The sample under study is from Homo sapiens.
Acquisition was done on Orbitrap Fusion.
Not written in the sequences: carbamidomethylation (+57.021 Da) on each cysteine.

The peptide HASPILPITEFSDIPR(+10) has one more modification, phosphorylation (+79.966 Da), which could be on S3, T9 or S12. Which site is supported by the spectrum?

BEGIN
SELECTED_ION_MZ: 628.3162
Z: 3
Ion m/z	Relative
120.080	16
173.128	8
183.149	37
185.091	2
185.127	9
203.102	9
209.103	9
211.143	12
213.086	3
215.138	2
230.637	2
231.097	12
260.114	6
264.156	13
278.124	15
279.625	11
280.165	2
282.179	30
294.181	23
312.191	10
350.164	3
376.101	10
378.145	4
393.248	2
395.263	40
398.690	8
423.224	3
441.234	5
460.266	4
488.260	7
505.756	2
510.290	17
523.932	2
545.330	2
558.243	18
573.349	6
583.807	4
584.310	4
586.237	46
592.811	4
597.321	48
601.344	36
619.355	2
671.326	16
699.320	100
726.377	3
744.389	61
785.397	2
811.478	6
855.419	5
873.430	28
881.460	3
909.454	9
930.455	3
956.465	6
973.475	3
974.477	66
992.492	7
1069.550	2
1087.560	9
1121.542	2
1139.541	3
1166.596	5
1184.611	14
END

With the modification at S3, the peptide reads HAS(ph)PILPITEFSDIPR(+10). The observation of b5 at 586.237, b6 at 699.320 and y8 at 974.477 is consistent with S3 and inconsistent with T9. On the basis of b6 at 699.320, y6 at 744.389 and y8 at 974.477, the site that fits is S3, not S12.

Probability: 99%
Ion assignments:
185.127: y1
282.179: y2
395.263: y3
510.290: y4
597.321: y5
744.389: y6
873.430: y7
974.477: y8
1087.560: y9
1184.611: y10
592.811: y10++
209.103: b2
376.101: b3
586.237: b5
699.320: b6
350.164: b6++
398.690: b7++
909.454: b8
505.756: b9++
1139.541: b10
726.377: y6-H2O
855.419: y7-H2O
956.465: y8-H2O
1069.550: y9-H2O
1166.596: y10-H2O
583.807: y10-H2O++
278.124: b3-H3PO4
488.260: b5-H3PO4
601.344: b6-H3PO4
811.478: b8-H3PO4
992.492: b9-H2O
1121.542: b10-H2O
558.243: a5
671.326: a6
881.460: a8
183.149: int(PI-CO)
203.102: int(TE-CO)
211.143: int(PI)
213.086: int(TE-H2O)
215.138: int(IT)
231.097: int(TE)
294.181: int(PIT-H2O)
312.191: int(PIT)
378.145: int(S(ph)PI)
441.234: int(PITE)
120.080: F immonium
584.310: y10-H2O++ iso1